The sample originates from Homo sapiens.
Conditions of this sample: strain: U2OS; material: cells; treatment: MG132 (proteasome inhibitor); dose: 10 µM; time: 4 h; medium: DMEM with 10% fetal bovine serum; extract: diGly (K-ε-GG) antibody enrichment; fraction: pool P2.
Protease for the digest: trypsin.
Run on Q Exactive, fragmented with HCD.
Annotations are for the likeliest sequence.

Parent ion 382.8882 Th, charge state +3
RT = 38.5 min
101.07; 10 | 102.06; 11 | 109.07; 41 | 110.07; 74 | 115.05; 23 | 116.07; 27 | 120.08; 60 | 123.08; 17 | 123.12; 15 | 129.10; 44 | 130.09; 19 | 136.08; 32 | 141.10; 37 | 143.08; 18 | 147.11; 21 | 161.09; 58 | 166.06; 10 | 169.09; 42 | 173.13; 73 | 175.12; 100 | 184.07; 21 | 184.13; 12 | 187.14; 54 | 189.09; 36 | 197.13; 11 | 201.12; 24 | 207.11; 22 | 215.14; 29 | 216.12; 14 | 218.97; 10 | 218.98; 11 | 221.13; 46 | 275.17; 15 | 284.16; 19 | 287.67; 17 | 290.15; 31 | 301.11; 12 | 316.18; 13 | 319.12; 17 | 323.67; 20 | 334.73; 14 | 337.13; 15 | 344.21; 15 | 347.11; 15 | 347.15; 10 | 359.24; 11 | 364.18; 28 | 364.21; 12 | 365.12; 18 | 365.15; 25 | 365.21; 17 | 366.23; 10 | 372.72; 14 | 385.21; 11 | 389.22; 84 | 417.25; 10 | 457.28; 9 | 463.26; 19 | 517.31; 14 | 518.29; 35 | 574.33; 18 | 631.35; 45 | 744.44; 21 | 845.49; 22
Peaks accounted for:
- 175.12: y1
- 290.15: y2
- 389.22: y3
- 631.35: y4
- 316.18: y4++
- 744.44: y5
- 372.72: y5++
- 845.49: y6
- 189.09: b2
- 364.21: y5-NH3++
- 284.16: b3-H2O
- 385.21: b4-H2O
- 161.09: a2
- 457.28: internal-TLK[GG]
Matches:
1. TSLTLK[GG]VDR [99%]
Elemental formula: C48H87N15O17
Precursor mass error: +2.0 ppm
Share of listed intensity explained: 29%
Bond coverage: 7 of 8
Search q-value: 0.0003
Protein: Ubiquitin carboxyl-terminal hydrolase 54 (USP54, Q70EL1)
Taxon: Homo sapiens
Observed mass: 1145.643 Da